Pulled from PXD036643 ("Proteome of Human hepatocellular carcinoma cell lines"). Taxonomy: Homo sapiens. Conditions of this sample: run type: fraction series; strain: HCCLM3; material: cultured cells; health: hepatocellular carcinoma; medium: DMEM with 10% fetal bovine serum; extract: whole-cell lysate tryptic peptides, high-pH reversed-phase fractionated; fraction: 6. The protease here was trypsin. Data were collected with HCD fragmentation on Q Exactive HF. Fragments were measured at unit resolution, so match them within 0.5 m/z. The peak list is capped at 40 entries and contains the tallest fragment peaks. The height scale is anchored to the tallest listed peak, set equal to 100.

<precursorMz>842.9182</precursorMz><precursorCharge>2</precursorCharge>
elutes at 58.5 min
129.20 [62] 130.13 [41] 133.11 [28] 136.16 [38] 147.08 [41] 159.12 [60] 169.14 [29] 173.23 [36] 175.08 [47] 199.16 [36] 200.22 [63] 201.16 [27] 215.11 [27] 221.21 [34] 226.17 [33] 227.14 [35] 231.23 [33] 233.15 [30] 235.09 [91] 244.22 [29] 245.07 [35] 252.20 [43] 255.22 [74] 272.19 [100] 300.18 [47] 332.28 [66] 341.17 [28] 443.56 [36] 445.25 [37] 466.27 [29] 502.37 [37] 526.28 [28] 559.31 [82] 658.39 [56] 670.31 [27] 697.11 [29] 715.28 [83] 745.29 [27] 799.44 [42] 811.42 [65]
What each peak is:
mz,ion
147.08,y1
332.28,y3
445.25,y4
502.37,y5
559.31,y6
658.39,y7
745.29,y8
300.18,b2
272.19,a2
136.16,immonium Y
Possible peptides:
1. WLEYGQYSVGGIGQK | almost certain
Mods: none
Monoisotopic mass: 1683.8257 Da
Mass error: -2.3 ppm
Explained intensity: 30%
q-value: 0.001
Taxon: Homo sapiens
Observed mass: 1683.822 Da
Termini: one end was not made by the enzyme
Residues the ladder does not order: W1-L2, E3-Y7, G13-Q14